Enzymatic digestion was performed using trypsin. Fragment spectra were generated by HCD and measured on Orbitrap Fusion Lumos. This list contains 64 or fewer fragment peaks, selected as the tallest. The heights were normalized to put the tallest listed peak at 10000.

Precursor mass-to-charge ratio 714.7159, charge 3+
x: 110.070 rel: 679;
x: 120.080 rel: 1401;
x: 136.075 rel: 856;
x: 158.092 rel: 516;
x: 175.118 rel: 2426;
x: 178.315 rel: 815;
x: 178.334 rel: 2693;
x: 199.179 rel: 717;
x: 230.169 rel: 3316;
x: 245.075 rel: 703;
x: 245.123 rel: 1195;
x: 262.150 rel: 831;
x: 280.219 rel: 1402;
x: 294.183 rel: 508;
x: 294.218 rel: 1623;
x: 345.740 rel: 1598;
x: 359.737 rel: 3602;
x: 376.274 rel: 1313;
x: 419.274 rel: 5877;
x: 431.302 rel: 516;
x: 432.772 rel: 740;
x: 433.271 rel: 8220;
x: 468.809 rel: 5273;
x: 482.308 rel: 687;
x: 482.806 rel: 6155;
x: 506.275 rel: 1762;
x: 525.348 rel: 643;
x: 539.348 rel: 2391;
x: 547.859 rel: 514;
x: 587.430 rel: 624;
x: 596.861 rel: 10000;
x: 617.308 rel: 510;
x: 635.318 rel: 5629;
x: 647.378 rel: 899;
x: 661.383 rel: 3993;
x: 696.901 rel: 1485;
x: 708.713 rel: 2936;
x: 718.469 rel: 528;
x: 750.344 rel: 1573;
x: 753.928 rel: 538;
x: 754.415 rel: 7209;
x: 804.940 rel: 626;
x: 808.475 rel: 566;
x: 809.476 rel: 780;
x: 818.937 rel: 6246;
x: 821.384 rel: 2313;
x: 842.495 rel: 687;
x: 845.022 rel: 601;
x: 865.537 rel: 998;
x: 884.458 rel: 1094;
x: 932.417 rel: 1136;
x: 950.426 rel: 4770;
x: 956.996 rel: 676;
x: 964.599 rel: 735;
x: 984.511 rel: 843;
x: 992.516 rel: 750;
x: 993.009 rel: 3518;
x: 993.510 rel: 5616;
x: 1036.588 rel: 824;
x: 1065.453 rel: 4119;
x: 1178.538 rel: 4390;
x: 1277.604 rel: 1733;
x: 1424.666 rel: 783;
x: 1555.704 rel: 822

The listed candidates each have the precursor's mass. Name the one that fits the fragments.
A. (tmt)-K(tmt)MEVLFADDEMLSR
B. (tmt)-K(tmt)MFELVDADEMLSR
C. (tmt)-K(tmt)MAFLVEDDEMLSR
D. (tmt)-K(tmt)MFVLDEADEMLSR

Final answer: D, (tmt)-K(tmt)MFVLDEADEMLSR.

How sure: 99%
Annotated peaks:
- F immonium, 120.080
- y1-NH3, 158.092
- y1, 175.118
- cleaved tag, 230.169
- int. DE, 245.075
- y2-NH3, 245.123
- y2, 262.150
- b1 2+, 294.218
- b2 2+, 359.737
- b3 2+, 433.271
- b4 2+, 482.806
- y4, 506.275
- b5 2+, 539.348
- b1, 587.430
- b6 2+, 596.861
- y5-H2O, 617.308
- y5, 635.318
- b7 2+, 661.383
- b8 2+, 696.901
- precursor-H2O 3+, 708.713
- b2, 718.469
- y6, 750.344
- b9 2+, 754.415
- b10 2+, 818.937
- y7, 821.384
- b3, 865.537
- b11 2+, 884.458
- y8-H2O, 932.417
- y8, 950.426
- b4, 964.599
- b13 2+, 984.511
- y9, 1065.453
- y10, 1178.538
- y11, 1277.604
- y12, 1424.666
- y13, 1555.704